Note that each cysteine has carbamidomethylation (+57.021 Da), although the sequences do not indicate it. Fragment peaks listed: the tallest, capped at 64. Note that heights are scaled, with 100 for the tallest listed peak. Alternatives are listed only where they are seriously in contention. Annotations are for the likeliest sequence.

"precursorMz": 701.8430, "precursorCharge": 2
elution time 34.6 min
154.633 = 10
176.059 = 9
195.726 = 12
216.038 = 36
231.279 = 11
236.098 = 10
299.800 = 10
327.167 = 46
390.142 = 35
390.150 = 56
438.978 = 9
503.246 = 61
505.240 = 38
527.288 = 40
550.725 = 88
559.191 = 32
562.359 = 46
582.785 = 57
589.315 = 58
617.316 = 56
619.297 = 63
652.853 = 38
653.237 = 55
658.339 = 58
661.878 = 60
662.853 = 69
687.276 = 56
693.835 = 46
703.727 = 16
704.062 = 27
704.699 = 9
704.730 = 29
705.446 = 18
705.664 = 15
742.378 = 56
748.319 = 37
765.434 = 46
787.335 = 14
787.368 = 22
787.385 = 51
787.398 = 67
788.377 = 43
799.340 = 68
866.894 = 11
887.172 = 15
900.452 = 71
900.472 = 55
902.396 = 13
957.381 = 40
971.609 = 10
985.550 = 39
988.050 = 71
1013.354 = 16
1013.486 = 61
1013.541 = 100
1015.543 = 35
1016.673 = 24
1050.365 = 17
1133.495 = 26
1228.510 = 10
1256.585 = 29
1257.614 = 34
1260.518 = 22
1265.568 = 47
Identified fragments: 390.142 y2 | 527.288 b4 | 652.853 precursor-H3PO4++ | 658.339 b5 | 787.385 b6 | 900.452 b7 | 985.550 a8 | 1013.541 b8 | 1133.495 y8 | 1256.585 b9
Top candidate: RLQEMEILY(ph)K, almost certain
Mods: phosphorylation on Y9
Molecular formula: C59H100N15O20PS
Theoretical neutral mass: 1401.6727 Da
Error: -0.9 ppm
Share of listed intensity explained: 20%
Bonds covered: 7 of 9
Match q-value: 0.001
From protein: Kinesin-like protein KIF1B (KIF1B, O60333)
Location: 681-690
Precursor neutral mass: 1401.671 Da
Order not shown by the fragments: R1-L2, Q3-E4

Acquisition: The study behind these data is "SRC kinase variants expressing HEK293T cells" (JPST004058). The sample was obtained from Homo sapiens. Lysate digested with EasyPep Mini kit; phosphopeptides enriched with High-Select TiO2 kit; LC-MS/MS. The sample: strain: HEK293T; material: cell lysate; extract: TiO2 phosphopeptide enrichment. Enzyme used for proteolysis: trypsin.